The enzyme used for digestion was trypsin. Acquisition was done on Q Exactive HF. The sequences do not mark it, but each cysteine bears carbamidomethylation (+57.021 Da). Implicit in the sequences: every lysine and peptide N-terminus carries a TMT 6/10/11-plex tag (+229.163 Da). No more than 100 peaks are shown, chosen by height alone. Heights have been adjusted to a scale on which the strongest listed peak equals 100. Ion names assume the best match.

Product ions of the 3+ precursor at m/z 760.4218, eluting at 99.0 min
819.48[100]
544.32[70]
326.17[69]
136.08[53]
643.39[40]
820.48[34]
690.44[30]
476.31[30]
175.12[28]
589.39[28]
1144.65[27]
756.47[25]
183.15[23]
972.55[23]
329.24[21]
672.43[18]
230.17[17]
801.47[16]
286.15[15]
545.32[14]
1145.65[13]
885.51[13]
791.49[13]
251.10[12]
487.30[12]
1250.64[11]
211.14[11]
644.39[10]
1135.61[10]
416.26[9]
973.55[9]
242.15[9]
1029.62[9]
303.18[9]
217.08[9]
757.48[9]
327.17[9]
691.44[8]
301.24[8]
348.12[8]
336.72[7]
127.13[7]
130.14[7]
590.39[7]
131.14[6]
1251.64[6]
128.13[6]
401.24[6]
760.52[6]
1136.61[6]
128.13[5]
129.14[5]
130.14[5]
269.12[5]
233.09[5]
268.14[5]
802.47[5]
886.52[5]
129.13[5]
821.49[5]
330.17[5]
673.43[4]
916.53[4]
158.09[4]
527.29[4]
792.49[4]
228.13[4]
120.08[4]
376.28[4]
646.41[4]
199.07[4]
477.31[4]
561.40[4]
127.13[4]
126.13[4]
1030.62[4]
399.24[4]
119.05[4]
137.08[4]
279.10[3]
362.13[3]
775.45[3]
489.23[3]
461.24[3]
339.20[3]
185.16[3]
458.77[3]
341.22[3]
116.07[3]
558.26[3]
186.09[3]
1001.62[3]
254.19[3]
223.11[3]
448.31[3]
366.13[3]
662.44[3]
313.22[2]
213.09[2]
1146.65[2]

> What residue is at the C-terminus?
Arginine, symbol R.

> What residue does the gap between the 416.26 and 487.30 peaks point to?
The residue matching the gap of 71.04 is alanine (A), residue mass 71.04.

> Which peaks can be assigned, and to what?
175.12 = y1 | 303.18 = y2 | 416.26 = y3 | 487.30 = y4 | 544.32 = y5 | 643.39 = y6 | 756.47 = y7 | 885.51 = y8 | 972.55 = y9 | 1135.61 = y10 | 1250.64 = y11 | 329.24 = b1 | 476.31 = b2 | 589.39 = b3 | 690.44 = b4 | 819.48 = b5 | 916.53 = b6 | 1029.62 = b7 | 1144.65 = b8 | 158.09 = y1-NH3 | 286.15 = y2-NH3 | 399.24 = y3-NH3 | 527.29 = y5-NH3 | 672.43 = b4-H2O | 801.47 = b5-H2O | 301.24 = a1 | 448.31 = a2 | 561.40 = a3 | 662.44 = a4 | 791.49 = a5 | 1001.62 = a7 | 183.15 = int(PL-CO) | 199.07 = int(SE-H2O) | 211.14 = int(PL) | 217.08 = int(SE) | 223.11 = int(YS-CO) | 228.13 = int(VGA) | 233.09 = int(YS-H2O) | 242.15 = int(IQ) | 251.10 = int(YS) | 279.10 = int(DY) | 326.17 = int(PLD) | 330.17 = int(SEL) | 341.22 = int(LVGA) | 348.12 = int(DYS-H2O) | 366.13 = int(DYS) | 489.23 = int(PLDY) | 120.08 = immonium F | 136.08 = immonium Y | 230.17 = tag ion | 126.13 = tag reporter | 127.13 = tag reporter | 127.13 = tag reporter | 128.13 = tag reporter | 128.13 = tag reporter | 129.13 = tag reporter | 129.14 = tag reporter | 130.14 = tag reporter | 130.14 = tag reporter | 131.14 = tag reporter | 137.08 = immonium Y isotope | 327.17 = int(PLD) isotope | 477.31 = b2 isotope | 545.32 = y5 isotope | 590.39 = b3 isotope | 644.39 = y6 isotope | 673.43 = b4-H2O isotope | 691.44 = b4 isotope | 757.48 = y7 isotope | 792.49 = a5 isotope | 802.47 = b5-H2O isotope | 820.48 = b5 isotope | 821.49 = b5 2nd isotope | 886.52 = y8 isotope | 973.55 = y9 isotope | 1030.62 = b7 isotope | 1136.61 = y10 isotope | 1145.65 = b8 isotope | 1146.65 = b8 2nd isotope | 1251.64 = y11 isotope

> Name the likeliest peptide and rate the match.
VFLTEPLDYSELVGAIQR (0.99)